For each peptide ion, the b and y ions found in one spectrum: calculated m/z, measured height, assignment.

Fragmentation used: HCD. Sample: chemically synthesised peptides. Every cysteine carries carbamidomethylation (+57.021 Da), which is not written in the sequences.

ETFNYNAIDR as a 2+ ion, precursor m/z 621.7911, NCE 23
175.1190 90 y1+
231.0975 190 b2+
290.1459 370 y2+
376.1903 10 y6++
378.1660 40 b3+
403.2299 290 y3+
433.2118 60 y7++
474.2671 390 y4+
492.2089 70 b4+
506.7460 410 y8++
557.2698 80 y9++
588.3100 999 y5+
655.2722 80 b5+
751.3734 679 y6+
769.3151 20 b6+
840.3522 30 b7+
865.4163 579 y7+
953.4363 10 b8+
1012.4847 450 y8+
1113.5323 10 y9+

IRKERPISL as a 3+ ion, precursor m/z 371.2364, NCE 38
132.1019 999 y1+
219.1339 340 y2+
264.1686 30 b4++
270.1924 270 b2+
342.2192 619 b5++
390.7456 450 b6++
398.2874 210 b3+
447.2876 240 b7++
490.8036 100 b8++
499.8089 40 y8++
527.3300 320 b4+
585.3719 40 y5+
683.4311 120 b5+
714.4145 40 y6+
780.4839 90 b6+

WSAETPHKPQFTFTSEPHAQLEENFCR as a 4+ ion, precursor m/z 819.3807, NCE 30
175.1190 60 y1+
274.1186 170 b2+
335.1496 40 y2+
345.1557 30 b3+
482.2180 40 y3+
596.2609 90 y4+
652.2960 170 y10++
700.8224 999 y11++
705.8437 10 b12++
725.3035 140 y5+
727.3447 20 b19+++
765.3437 30 y12++
780.0234 80 y19+++
808.8597 90 y13++
809.3577 90 b7+
822.7217 100 y20+++
829.9017 10 b14++
854.3461 190 y6+
859.3835 150 y14++
868.4080 100 y21+++
873.4177 10 b15++
900.7590 320 y22+++
932.9178 200 y15++
934.4415 90 y23+++
937.4526 60 b8+
937.9390 30 b16++
967.4302 230 y7+
977.4557 70 y24+++
983.4416 170 y16++
986.4654 30 b17++
1001.1348 260 y25+++
1030.1454 280 y26+++
1056.9758 110 y17++
1095.4888 240 y8+
1166.5259 330 y9+
1169.5315 539 y19++
1233.5790 40 y20++
1303.5848 60 y10+
1350.6348 30 y22++
1400.6376 200 y11+
1529.6802 10 y12+
1616.7122 30 y13+